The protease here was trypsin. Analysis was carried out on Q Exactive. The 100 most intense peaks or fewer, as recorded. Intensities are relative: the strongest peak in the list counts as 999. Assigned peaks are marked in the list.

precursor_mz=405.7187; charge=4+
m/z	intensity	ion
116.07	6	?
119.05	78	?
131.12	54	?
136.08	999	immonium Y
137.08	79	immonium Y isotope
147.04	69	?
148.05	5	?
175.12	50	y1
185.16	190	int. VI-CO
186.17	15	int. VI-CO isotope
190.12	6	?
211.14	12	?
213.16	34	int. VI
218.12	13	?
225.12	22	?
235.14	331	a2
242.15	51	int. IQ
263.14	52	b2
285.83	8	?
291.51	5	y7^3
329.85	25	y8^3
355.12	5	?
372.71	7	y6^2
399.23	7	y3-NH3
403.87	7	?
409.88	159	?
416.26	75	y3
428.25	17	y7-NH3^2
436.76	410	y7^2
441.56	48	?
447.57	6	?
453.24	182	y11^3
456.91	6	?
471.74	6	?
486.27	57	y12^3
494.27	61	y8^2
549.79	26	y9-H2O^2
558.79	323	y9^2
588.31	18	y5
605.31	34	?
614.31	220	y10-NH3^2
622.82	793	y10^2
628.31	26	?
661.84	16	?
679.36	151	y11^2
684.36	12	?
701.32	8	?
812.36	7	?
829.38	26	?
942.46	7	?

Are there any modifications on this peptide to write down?
No, none.

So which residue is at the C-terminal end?
That is arginine (R).

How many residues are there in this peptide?
Peptide length = 13 residues.

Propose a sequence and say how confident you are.
YVIQEDKRGDQIR
How sure: secure

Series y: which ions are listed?
y1, y3, y5, y6, y7, y8, y9, y10, y11 and y12.

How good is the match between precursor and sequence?
Compared with the calculated m/z (405.7180), the error amounts to +1.8 ppm.

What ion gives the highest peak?
Ion: immonium Y. m/z: 136.08. Corresponds to the immonium ion of tyrosine.